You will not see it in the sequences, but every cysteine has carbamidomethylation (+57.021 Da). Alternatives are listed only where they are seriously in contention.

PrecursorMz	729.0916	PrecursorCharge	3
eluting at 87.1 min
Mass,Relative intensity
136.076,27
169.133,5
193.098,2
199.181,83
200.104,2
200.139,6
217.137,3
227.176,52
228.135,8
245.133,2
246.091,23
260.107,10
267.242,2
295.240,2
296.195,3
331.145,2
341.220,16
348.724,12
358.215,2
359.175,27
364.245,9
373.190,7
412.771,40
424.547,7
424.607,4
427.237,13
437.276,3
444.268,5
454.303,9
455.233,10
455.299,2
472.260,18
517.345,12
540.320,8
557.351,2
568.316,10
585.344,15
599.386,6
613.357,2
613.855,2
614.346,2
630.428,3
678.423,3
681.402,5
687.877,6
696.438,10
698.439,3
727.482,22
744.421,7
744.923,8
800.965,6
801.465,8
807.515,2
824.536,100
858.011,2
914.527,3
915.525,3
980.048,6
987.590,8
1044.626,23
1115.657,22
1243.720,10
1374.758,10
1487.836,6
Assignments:
  517.345 y4
  630.428 y5 +I
  727.482 y6 +P
  364.245 y6++
  824.536 y7 +P
  412.771 y7++
  987.590 y8 +Y
  1044.626 y9 +G
  1115.657 y10 +A
  1243.720 y11 +Q
  1374.758 y12 +M
  687.877 y12++
  1487.836 y13 +L
  744.421 y13++
  800.965 y14++ +I
  914.527 y16++ +NL
  980.048 y17++ +M
  227.176 b2 +LL
  358.215 b3 +M
  472.260 b4 +N
  585.344 b5 +L
  200.139 y3-NH3++
  807.515 y7-NH3
  613.357 y11-H2O++
  613.855 y11-NH3++
  455.233 b4-NH3
  568.316 b5-NH3
  681.402 b6-NH3
  199.181 a2
  557.351 a5
  200.104 internal QA
  217.137 internal LM-CO
  228.135 internal NL
  245.133 internal LM
  246.091 internal MN
  260.107 internal MQ
  331.145 internal MQA
  341.220 internal NLI
  359.175 internal LMN
  373.190 internal LMQ
  454.303 internal NLIL
  136.076 imm. Y
  744.923 y13++ M+1
  801.465 y14++ M+1
Interpretation: LLMNLILMQAGYPPITIRK, 0.99
Molecular formula: C101H173N25O24S2 | Mass error: +0.1 ppm | Intensity explained: 87% | Cleavages seen: 14 of 18 | Measured neutral mass: 2184.253 Da

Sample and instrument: The sample originates from Homo sapiens. Sample details: method: LC-MS/MS Q Exactive. The protease here was trypsin. Peptide fragmentation: HCD.